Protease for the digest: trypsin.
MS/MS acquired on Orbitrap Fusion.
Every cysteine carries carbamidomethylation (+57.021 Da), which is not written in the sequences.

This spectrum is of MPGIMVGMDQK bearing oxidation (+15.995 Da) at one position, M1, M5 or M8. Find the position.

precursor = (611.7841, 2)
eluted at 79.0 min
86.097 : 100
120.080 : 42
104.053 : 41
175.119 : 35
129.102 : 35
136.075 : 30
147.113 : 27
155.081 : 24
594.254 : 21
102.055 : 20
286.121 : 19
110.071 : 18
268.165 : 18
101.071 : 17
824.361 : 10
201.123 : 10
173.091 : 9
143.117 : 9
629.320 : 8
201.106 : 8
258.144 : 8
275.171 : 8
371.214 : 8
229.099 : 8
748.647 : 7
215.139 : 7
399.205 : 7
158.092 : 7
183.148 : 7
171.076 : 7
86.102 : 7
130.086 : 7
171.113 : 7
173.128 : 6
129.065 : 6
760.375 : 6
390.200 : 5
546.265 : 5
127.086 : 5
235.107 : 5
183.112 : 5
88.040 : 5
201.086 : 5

y(5) at 594.254 and b(6) at 629.320: consistent with M8, not with M5. M8, not M1, is consistent with b(3) at 286.121, y(5) at 594.254 and y(7) at 824.361. The modification is located at M8, i.e. MPGIMVGM(+15.99)DQK.

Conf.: 0.98
Peak assignments:
L/I immonium 86.10
M immonium 104.05
y(1)-H2O 129.10
y(1) 147.11
int. PG 155.08
y(5) 594.25
b(3) 286.12
int. PGI 268.17
Q immonium 101.07
y(7) 824.36
int. GI-CO 143.12
b(6) 629.32
a(2) 201.11
y(2)-NH3 258.14
y(2) 275.17
b(2) 229.10
b(4) 399.21
y(1)-NH3 130.09
int. GI 171.11
y(3) 390.20
y(10)^2 546.27
int. PG-CO 127.09
D immonium 88.04